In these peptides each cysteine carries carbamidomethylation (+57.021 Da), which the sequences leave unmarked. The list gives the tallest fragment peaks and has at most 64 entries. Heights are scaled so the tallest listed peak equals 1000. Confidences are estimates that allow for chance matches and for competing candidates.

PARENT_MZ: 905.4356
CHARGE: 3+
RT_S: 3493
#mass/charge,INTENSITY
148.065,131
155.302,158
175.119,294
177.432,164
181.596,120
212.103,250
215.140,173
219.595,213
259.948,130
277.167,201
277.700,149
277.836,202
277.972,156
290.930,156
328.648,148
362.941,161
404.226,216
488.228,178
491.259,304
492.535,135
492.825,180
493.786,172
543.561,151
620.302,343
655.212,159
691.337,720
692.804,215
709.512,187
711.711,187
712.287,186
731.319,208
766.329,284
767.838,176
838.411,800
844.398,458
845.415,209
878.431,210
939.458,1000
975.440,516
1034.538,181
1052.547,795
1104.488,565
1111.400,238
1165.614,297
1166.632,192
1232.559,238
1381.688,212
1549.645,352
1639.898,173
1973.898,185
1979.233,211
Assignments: 175.119: y1 | 404.226: y4 | 491.259: y5 | 620.302: y6 | 691.337: y7 | 838.411: y8 | 939.458: y9 | 1052.547: y10 | 1165.614: y11 | 1381.688: y13 | 488.228: b4 | 731.319: b6 | 844.398: b7 | 975.440: b8 | 1104.488: b9 | 1232.559: b10 | 1549.645: b13 | 1034.538: y10-H2O | 766.329: b13-H2O^2 | 215.140: int IT
Suggested sequence: RAEMNELMEQTSEIITFAESGTAR
Confidence: firm, 99%
Elemental formula: C112H184N32O42S2
Theoretical neutral mass: 2713.2687 Da
Precursor error: +6.0 ppm
Explained intensity: 60%
Backbone bonds with an ion: 16 of 23
Order not shown by the fragments: R1-M4, N5-E6, S12-E13, G21-A23

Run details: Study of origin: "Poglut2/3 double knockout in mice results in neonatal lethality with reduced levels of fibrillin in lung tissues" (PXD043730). The sample derives from Mus musculus. The peptides come from proteins digested with trypsin. Precursors were fragmented using HCD; instrument: Q Exactive.